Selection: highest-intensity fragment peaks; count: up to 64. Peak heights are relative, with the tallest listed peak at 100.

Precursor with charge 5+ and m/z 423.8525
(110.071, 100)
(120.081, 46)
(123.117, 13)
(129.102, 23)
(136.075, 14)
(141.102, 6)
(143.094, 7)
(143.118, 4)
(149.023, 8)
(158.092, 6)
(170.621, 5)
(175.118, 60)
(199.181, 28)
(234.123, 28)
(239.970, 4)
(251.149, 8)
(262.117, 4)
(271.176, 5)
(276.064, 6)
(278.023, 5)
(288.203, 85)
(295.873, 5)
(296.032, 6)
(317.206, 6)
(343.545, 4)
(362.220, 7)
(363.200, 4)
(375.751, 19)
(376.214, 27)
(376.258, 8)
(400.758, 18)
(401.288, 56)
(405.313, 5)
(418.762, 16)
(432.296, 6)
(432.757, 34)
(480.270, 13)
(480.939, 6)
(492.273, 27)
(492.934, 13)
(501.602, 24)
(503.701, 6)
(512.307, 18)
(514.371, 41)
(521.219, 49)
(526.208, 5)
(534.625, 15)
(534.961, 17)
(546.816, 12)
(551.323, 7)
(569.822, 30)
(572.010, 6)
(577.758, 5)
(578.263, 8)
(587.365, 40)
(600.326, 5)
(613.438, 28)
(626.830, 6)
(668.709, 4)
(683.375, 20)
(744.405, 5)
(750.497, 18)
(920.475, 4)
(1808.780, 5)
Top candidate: M[Oxidation]KKPLHLLDC[Carbamidomethyl]IHVLLIR - 99%
Modifications: oxidation on M1 and carbamidomethylation on C10
Formula: C96H167N27O22S2
Calculated monoisotopic mass: 2114.2220 Da
Protein: Nuclear pore complex protein Nup155 (NUP155, O75694)
Position in protein: 1317-1333
Annotation:
110.07,H immonium
288.20,y2
175.12,y1
401.29,y3
514.37,y4
432.76,b7^2+
569.82,y9^2+
613.44,y5
376.21,b6^2+
501.60,b12^3+
683.38,b11^2+
375.75,y6^2+
750.50,y6
512.31,y8^2+
534.96,b13^3+ 13C
534.63,b13^3+
546.82,b9^2+
251.15,b4^2+
626.83,b10^2+
276.06,internal DC[Carbamidomethyl]
432.30,y7^2+
158.09,y1-NH3
526.21,internal DC[Carbamidomethyl]IH
271.18,y2-NH3

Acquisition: Source species: Homo sapiens. The protein sample was treated with trypsin for digestion. Fragmented by HCD.